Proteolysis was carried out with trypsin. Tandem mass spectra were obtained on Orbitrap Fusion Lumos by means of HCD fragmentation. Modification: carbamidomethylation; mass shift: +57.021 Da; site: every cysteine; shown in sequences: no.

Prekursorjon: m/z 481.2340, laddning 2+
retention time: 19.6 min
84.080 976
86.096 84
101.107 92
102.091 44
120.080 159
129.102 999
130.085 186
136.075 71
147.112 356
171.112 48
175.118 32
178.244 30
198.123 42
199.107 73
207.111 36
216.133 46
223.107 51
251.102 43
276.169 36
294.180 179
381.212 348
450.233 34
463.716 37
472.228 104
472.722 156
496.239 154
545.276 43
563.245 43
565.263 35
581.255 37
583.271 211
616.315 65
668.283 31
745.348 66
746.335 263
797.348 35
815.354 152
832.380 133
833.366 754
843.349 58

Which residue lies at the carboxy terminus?
Lysine (K).

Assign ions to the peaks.
y1 147.112
y2 294.180
y3 381.212
y4 496.239
y5 583.271
y6 746.335
y7 833.366
b2 216.133
b5 581.255
b6 668.283
b7 815.354
y1-18 129.102
y1-17 130.085
y2-18 276.169
y5-18 565.263
b2-18 198.123
b2-17 199.107
b5-18 563.245
b7-18 797.348
a1 101.107
parent-18(2+) 472.228
parent-17(2+) 472.722
internal SY-28 223.107
internal SY 251.102
Imm-K-17 84.080
Imm-F 120.080
Imm-Y 136.075

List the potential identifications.
KSYSN[Deamidated]SFK (99%)

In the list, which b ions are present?
b2, b5, b6 and b7.

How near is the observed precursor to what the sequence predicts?
m/z (calc) = 481.2349; error = -1.9 ppm.

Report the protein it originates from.
Outer membrane protein beta-barrel domain-containing protein (CLI71_09310, A0A246ETZ5), residues 90 to 97 (not unique: other genes encoding it, 7).

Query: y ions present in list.
y1, y2, y3, y4, y5, y6 and y7.